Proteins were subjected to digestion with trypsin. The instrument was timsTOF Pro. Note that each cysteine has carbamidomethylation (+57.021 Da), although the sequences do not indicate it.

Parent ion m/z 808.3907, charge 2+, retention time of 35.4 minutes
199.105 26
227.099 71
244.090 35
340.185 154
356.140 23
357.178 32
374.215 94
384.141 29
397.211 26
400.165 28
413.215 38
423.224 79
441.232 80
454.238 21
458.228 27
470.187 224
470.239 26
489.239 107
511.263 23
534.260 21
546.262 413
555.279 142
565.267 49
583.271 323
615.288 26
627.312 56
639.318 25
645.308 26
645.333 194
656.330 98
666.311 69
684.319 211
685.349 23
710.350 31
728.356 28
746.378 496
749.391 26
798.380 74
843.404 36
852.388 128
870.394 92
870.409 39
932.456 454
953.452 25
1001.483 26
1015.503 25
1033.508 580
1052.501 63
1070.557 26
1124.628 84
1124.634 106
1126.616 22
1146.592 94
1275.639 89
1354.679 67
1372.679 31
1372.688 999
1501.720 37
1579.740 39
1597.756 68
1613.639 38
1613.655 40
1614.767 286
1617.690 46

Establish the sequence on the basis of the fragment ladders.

A neutral mass of 1614.767 Da follows from the precursor at m/z 808.3907 with charge 2+.

y series | from C-terminus | start H2O + H+ (19.018):
y 374.215: +355.197 = a gap (residues unknown)
y 489.239: +115.024 = D
y 546.262: +57.023 = G
y 645.333: +99.071 = V
y 746.378: +101.045 = T
y 932.456: +186.078 = W
y 1033.508: +101.052 = T
y 1146.592: +113.084 = L/I
y 1275.639: +129.047 = E
y 1372.688: +97.049 = P
y 1501.720: +129.032 = E
From the end of the y ladder to the whole peptide (MH+): 114.05 = maybe N, or G + G

Beginning at a proton (1.007), read the b ions from the N-terminus:
b 244.090: +243.083 = a gap that fits D + Q, or E + N, or G + W (order open)
b 470.187: +226.097 = a gap that fits E + P (order open)
b 583.271: +113.084 = L/I
b 684.319: +101.048 = T
b 870.394: +186.075 = W

Partial sequence: <114.05>EPELTWTVGD<355.197>. L = Leu or Ile.

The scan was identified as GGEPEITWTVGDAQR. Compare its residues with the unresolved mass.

114.05 = GG (calculated 114.043)
355.197 = AQR (calculated 355.197)
Whole peptide: calculated 1614.764 Da, measured 1614.767.

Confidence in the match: 0.99
Marked peaks:
| m/z | ion |
|---|---|
| 244.090 | b3 |
| 340.185 | internal-PEI |
| 374.215 | y3 |
| 441.232 | internal-PEIT |
| 458.228 | y8-NH3++ |
| 470.187 | b5 |
| 489.239 | y4 |
| 546.262 | y5 |
| 555.279 | a6 |
| 565.267 | b6-H2O |
| 583.271 | b6 |
| 627.312 | y6-H2O |
| 645.333 | y6 |
| 666.311 | b7-H2O |
| 684.319 | b7 |
| 728.356 | y7-H2O |
| 746.378 | y7 |
| 852.388 | b8-H2O |
| 870.394 | b8 |
| 932.456 | y8 |
| 953.452 | b9-H2O |
| 1015.503 | y9-H2O |
| 1033.508 | y9 |
| 1052.501 | b10-H2O |
| 1146.592 | y10 |
| 1275.639 | y11 |
| 1354.679 | y12-H2O |
| 1372.688 | y12 |
| 1501.720 | y13 |